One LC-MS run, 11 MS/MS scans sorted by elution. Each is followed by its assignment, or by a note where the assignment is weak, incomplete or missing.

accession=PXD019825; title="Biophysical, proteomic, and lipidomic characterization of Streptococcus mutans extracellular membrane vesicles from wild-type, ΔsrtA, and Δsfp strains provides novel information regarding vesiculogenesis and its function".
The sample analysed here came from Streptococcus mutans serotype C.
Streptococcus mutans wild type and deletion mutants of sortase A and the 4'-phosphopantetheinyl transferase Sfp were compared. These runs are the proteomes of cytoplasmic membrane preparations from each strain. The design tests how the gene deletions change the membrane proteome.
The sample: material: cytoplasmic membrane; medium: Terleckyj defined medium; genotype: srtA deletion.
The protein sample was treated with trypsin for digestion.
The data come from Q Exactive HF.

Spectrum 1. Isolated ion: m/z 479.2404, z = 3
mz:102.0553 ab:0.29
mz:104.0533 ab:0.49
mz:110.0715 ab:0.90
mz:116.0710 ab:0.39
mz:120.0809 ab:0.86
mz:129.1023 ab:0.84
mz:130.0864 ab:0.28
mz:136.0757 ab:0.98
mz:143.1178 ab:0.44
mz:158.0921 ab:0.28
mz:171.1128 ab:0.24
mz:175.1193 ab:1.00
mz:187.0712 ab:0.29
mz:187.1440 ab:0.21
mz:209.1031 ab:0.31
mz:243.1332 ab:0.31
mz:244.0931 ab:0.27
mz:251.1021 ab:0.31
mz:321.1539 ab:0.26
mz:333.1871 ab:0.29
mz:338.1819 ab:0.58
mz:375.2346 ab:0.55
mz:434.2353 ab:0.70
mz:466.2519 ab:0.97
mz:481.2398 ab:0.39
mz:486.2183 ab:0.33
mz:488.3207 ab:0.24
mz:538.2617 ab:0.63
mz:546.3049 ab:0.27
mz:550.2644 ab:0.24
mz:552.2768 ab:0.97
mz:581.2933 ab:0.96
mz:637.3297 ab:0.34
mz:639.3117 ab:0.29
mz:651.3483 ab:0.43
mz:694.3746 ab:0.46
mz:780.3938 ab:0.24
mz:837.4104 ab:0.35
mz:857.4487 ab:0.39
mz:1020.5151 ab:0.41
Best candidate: IEDQLGEVAE[Methyl]YR
Chance of being right: 0.90
Next best: n/a
Calculated mass: 1434.6991 Da; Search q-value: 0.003; Organism: Streptococcus mutans
What each peak is:
102.0553  imm E
136.0757  imm Y
158.0921  y1-NH3
175.1193  y1
243.1332  b2
321.1539  y2-NH3
338.1819  y2
481.2398  y3
486.2183  b4
552.2768  y4
581.2933  b5-H2O
651.3483  y5
780.3938  y6
837.4104  y7

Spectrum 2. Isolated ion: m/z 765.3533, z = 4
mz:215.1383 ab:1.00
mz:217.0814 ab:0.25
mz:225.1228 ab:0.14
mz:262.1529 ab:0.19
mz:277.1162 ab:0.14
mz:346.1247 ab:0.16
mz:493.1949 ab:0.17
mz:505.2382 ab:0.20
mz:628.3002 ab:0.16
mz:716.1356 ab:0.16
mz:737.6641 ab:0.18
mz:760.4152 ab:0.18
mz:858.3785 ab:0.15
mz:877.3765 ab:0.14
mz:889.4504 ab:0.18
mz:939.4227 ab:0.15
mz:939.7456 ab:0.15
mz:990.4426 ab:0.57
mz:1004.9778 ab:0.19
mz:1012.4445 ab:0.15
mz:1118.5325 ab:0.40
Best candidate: ELSEEFIHDELAQM[Oxidation]NHKIEQDNESR at M+1
Chance of being right: 0.90
Next best: n/a
Calculated mass: 3056.3782 Da; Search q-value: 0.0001; Organism: Streptococcus mutans
What each peak is:
215.1383  a2
217.0814  internal SE
225.1228  b2-H2O
262.1529  y2
277.1162  internal EF
346.1247  internal SEE
505.2382  y4
628.3002  y10^2
858.3785  y14^2
877.3765  y7
990.4426  y8
1118.5325  y9

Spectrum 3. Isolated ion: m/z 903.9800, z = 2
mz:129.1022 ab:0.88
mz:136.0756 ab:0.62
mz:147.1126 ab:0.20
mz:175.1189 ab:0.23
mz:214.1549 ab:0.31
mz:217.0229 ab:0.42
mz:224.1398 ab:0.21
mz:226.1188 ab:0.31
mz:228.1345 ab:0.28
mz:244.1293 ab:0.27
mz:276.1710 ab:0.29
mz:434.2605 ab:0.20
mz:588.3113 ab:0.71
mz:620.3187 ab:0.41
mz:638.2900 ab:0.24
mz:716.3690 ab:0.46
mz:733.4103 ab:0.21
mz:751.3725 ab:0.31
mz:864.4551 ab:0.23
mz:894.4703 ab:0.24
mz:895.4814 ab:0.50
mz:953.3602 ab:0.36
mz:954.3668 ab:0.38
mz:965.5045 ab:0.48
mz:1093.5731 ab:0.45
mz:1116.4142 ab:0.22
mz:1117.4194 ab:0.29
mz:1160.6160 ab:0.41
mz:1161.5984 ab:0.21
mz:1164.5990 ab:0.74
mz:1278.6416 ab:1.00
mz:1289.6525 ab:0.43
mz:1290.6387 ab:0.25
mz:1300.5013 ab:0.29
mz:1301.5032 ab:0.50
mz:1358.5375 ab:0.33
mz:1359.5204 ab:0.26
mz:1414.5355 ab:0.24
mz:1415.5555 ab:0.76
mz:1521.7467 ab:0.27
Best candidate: QLFKEGLQEIGETSVK at M+1
Chance of being right: 0.65
Next best: QLFKEGLQ[Deamidated]EIGETSVK, probability 0.20
The 1 Da shift has two readings: isotope or deamidation.
Organism: Streptococcus mutans
What each peak is under the best match:
129.1022  y1-H2O
147.1126  y1
214.1549  a2
224.1398  b2-H2O
434.2605  y4
620.3187  y6
733.4103  y7
894.4703  precursor-H2O^2
1160.6160  y11
1289.6525  y12

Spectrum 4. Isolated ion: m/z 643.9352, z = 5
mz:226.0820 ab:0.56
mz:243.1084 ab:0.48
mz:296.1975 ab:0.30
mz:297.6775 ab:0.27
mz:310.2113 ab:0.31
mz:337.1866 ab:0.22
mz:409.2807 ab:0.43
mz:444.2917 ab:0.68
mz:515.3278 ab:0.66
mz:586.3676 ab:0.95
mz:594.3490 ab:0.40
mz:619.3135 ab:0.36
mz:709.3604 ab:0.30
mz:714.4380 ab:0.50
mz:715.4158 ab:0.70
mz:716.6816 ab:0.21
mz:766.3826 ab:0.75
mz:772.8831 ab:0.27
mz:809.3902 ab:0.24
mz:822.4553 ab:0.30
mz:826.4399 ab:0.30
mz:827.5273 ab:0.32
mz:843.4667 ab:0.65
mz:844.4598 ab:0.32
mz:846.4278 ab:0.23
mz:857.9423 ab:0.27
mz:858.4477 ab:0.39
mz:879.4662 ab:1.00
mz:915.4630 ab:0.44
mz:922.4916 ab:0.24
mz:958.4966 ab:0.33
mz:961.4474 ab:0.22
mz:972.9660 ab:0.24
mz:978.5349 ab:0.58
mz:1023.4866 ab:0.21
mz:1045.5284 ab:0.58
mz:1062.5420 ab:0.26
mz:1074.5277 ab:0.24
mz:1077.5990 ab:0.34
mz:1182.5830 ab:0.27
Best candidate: NQAYRPLLLTTDN[Deamidated]GIKAYHSDQEAAGLVR
Chance of being right: 0.95
Next best: n/a
Calculated mass: 3214.6371 Da; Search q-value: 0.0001
What each peak is:
226.0820  b2-NH3
243.1084  b2
444.2917  y4
515.3278  y5
586.3676  y6
715.4158  y7
772.8831  y14^2
826.4399  y8-NH3
843.4667  y8
857.9423  y16^2
858.4477  y16^2 M+1
915.4630  y17^2
958.4966  y9
972.9660  y18^2
1023.4866  y19^2
1045.5284  y10
1182.5830  y11

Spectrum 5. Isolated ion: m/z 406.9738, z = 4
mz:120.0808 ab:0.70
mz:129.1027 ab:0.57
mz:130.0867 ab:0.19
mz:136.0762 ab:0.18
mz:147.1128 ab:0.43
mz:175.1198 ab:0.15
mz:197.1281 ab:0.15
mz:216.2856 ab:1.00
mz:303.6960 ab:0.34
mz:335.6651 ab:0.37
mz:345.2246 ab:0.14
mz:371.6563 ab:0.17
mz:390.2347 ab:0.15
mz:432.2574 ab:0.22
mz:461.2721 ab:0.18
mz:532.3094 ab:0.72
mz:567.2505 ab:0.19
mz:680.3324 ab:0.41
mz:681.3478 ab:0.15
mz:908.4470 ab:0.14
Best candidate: VSHQDILDAIAASGVK at M+1
Chance of being right: 0.90
Next best: n/a
Calculated mass: 1622.8628 Da; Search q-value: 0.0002; Organism: Streptococcus mutans
What each peak is:
129.1027  y1-H2O
130.0867  y1-NH3
147.1128  y1
390.2347  y4
461.2721  y5
532.3094  y6
567.2505  b5
680.3324  b6
908.4470  b8

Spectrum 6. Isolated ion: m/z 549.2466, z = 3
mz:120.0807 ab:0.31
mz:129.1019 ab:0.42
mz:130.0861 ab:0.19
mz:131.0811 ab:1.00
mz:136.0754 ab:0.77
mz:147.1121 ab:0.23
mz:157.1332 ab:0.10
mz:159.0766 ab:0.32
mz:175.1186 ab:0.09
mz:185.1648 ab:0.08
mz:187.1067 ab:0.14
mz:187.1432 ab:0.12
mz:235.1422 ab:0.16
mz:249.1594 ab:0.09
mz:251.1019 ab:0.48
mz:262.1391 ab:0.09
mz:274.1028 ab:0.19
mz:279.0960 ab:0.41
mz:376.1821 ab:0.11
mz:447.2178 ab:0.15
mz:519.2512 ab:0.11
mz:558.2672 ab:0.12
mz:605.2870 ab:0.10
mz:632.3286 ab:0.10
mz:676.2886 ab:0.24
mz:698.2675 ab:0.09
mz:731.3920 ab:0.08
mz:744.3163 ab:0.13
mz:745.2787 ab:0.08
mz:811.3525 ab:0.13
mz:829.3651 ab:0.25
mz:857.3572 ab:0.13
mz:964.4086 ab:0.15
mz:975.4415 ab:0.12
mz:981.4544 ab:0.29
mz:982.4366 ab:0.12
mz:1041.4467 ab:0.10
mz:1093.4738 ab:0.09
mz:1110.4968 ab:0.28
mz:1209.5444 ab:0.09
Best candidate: SADYVEGLINDANDK plus a sodium ion in place of a proton (+21.982 Da), site not determined
Chance of being right: 0.90
Next best: n/a
Organism: Streptococcus mutans
What each peak is:
129.1019  y1-H2O
130.0861  y1-NH3
131.0811  a2
136.0754  imm Y
147.1121  y1
159.0766  b2
251.1019  internal DY-CO
262.1391  y2
274.1028  b3
279.0960  internal DY
376.1821  y3
447.2178  y4
605.2870  y11^2
698.2675  y6
811.3525  y7
981.4544  y9
1093.4738  y10-NH3
1110.4968  y10

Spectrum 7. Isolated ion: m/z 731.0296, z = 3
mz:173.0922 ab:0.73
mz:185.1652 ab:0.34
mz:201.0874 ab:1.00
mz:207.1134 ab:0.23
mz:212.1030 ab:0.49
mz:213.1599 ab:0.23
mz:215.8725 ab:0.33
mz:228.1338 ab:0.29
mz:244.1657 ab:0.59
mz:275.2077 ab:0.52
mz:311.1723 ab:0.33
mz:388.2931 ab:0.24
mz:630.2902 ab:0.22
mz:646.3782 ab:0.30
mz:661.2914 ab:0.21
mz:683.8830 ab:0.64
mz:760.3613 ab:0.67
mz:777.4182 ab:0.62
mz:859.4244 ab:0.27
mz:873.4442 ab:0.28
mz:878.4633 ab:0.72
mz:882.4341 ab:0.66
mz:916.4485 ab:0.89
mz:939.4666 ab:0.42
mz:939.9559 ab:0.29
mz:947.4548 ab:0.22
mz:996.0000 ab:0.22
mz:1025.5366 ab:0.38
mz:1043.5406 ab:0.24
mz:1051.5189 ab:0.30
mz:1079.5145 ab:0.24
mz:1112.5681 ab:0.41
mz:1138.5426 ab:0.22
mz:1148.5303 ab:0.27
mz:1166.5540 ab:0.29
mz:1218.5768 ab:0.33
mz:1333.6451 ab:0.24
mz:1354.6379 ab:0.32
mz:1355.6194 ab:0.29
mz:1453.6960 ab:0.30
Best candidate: unknown

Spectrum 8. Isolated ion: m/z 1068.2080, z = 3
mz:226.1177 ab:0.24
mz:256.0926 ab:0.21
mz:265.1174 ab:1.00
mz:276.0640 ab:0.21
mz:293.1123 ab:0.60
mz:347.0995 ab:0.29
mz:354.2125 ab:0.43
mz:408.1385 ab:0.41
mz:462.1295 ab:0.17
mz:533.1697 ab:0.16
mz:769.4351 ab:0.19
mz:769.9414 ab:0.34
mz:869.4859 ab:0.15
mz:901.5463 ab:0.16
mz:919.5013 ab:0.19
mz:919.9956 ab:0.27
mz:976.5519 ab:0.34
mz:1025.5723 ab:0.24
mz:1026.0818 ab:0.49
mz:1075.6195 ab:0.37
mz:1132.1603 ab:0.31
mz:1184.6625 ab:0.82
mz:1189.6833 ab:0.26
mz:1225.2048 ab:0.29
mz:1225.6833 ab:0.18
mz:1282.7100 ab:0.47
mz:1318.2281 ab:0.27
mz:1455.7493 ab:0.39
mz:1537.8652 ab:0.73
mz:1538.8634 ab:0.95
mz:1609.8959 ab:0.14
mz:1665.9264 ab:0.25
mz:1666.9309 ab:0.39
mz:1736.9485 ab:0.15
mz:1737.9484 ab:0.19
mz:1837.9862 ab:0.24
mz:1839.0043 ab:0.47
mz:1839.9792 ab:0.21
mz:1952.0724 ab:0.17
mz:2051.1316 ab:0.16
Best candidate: YEDC[Carbamidomethyl]ADADLVVITAGAPQ[Deamidated]KPGETRLDLVGK
Chance of being right: 0.90
Next best: n/a
Calculated mass: 3201.5864 Da; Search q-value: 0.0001; Organism: Streptococcus mutans
What each peak is:
226.1177  internal GAP
265.1174  a2
276.0640  internal DC[Carbamidomethyl]
293.1123  b2
408.1385  b3
462.1295  internal DC[Carbamidomethyl]AD
769.9414  y14^2
869.4859  y17^2
901.5463  y8
919.9956  y18^2
976.5519  y19^2
1026.0818  y20^2
1075.6195  y21^2
1132.1603  y22^2
1184.6625  y11
1189.6833  y23^2
1225.2048  y24^2
1282.7100  y25^2
1318.2281  y26^2
1455.7493  y28^2
1538.8634  y14
1609.8959  y15
1666.9309  y16
1737.9484  y17
1839.0043  y18
1952.0724  y19
2051.1316  y20

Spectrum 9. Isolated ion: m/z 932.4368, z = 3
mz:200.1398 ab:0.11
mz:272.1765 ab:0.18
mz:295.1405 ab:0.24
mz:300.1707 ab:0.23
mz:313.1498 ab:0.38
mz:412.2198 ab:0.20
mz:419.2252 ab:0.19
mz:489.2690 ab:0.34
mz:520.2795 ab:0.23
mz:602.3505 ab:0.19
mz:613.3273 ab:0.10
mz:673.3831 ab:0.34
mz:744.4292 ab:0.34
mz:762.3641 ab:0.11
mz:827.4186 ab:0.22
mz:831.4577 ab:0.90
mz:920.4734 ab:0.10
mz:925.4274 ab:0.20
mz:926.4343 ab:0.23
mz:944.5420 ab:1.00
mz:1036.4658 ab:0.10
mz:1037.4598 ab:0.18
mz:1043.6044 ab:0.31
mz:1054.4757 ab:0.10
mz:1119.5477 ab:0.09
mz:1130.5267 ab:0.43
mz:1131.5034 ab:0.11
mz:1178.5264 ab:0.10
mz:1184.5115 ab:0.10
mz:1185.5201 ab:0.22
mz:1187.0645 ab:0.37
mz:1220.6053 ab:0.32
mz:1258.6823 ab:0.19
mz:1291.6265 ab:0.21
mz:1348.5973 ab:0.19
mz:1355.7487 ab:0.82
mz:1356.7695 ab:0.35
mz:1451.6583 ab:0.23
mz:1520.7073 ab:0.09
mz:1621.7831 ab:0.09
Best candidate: GNKDVVDVFEATTAYMQ[Deamidated]YNQTGTNK
Chance of being right: 0.50
Next best: GNKDVVDVFEATTAYMQYN[Deamidated]QTGTNK, probability 0.25; GNKDVVDVFEATTAYMQYNQ[Deamidated]TGTNK, probability 0.10
Positional isomers that this scan does not fully resolve.
Organism: Streptococcus mutans
What each peak is under the best match:
272.1765  a3
300.1707  b3
419.2252  y4
520.2795  y5
613.3273  b6
762.3641  y7
827.4186  b8
925.4274  y8
926.4343  precursor-H2O^3
1036.4658  y9-H2O
1037.4598  y9-NH3
1054.4757  y9
1185.5201  y10
1348.5973  y11

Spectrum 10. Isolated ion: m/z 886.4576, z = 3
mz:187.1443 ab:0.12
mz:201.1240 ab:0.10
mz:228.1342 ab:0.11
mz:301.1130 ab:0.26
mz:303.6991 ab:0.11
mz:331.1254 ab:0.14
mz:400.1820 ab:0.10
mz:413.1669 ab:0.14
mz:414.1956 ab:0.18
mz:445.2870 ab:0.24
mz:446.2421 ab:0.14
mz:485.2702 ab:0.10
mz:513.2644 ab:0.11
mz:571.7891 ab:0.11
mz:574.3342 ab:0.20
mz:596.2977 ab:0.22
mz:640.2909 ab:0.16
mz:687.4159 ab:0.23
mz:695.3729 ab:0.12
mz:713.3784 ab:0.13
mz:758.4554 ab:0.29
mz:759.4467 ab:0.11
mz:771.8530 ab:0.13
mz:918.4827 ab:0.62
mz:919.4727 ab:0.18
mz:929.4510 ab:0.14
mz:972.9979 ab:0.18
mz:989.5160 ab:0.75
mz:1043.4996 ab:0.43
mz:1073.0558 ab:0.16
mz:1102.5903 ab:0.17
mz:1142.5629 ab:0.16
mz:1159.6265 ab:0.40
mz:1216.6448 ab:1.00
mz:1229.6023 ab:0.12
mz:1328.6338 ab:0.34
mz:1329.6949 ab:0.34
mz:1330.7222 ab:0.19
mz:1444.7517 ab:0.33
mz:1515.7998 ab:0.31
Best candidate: VN[Deamidated]GQLTVSENVADLGGLAC[Carbamidomethyl]ALEAAKR
Chance of being right: 0.95
Next best: n/a
Calculated mass: 2656.3490 Da
What each peak is:
201.1240  internal TV
228.1342  internal LGG
301.1130  internal N[Deamidated]GQ
331.1254  internal SEN
400.1820  b4
414.1956  internal N[Deamidated]GQL
445.2870  y4
485.2702  a5
513.2644  b5
574.3342  y5
596.2977  b6-H2O
687.4159  y6
695.3729  b7-H2O
713.3784  b7
758.4554  y7
918.4827  y8
929.4510  b9
972.9979  y19^2
989.5160  y9
1043.4996  b10
1073.0558  y21^2
1102.5903  y10
1142.5629  b11
1159.6265  y11
1216.6448  y12
1328.6338  b13
1444.7517  y14
1515.7998  y15

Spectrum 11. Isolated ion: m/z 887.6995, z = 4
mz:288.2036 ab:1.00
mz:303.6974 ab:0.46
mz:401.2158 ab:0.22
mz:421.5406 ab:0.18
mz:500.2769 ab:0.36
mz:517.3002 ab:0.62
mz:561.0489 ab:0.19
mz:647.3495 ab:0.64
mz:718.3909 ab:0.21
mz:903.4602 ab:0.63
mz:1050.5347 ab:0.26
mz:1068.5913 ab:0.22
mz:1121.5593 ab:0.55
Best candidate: VIELDVSQLAPMVTWGTNPSMGVAFGQAFPDIR at M+1
Chance of being right: 0.80
Next best: VIELDVSQLAPMVTWGTN[Deamidated]PSMGVAFGQAFPDIR, probability 0.05
The 1 Da shift has two readings: isotope or deamidation.
Organism: Streptococcus mutans
What each peak is under the best match:
288.2036  y2
500.2769  y4
647.3495  y5
718.3909  y6
903.4602  y8
1050.5347  y9
1068.5913  b10
1121.5593  y10